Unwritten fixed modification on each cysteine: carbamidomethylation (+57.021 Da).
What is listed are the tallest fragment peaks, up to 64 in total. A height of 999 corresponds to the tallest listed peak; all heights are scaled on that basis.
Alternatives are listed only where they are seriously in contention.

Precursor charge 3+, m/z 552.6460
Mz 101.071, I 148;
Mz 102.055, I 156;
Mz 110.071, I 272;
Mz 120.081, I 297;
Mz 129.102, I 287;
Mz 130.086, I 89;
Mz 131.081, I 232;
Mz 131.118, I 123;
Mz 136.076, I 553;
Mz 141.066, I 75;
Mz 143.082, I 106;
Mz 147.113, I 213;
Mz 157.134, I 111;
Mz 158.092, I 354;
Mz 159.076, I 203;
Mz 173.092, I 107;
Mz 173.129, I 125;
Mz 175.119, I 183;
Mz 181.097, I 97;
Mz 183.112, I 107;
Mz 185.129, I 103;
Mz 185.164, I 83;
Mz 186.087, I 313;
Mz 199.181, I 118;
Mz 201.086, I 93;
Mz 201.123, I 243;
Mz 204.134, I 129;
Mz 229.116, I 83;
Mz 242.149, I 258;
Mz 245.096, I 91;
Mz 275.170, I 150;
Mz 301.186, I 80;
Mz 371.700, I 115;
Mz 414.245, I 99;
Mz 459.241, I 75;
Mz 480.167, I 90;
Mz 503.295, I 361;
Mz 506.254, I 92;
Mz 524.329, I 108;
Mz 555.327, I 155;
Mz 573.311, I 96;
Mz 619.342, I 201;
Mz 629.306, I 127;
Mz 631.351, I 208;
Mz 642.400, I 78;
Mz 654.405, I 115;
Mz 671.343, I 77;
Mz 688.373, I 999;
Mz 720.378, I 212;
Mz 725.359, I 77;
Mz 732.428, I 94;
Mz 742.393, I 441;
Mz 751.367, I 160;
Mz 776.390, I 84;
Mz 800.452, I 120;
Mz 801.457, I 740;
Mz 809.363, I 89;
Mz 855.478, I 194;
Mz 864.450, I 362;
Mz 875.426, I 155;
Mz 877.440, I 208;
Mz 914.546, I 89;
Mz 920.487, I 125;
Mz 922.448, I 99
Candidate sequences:
1) NASKPMIIIGQGALSR	75%
2) NAAKPM[Oxidation]IIIGQGALSR	10%
More than one sequence is compatible with the scan.
Precursor neutral mass: 1654.916 Da
Fragment matches, assuming the first:
- immonium Q, 101.071
- a2, 158.092
- y1, 175.119
- b2, 186.087
- internal GAL, 242.149
- b7++, 371.700
- y5, 503.295
- b6, 629.306
- y6, 631.351
- y7-NH3, 671.343
- y7, 688.373
- b7-NH3, 725.359
- b7, 742.393
- y8, 801.457
- b8, 855.478
- y9, 914.546

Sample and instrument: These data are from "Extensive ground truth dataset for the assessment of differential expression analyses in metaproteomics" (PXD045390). The protein sample was treated with trypsin for digestion. The measurements used Orbitrap Exploris 480 as the mass spectrometer and HCD for fragmentation.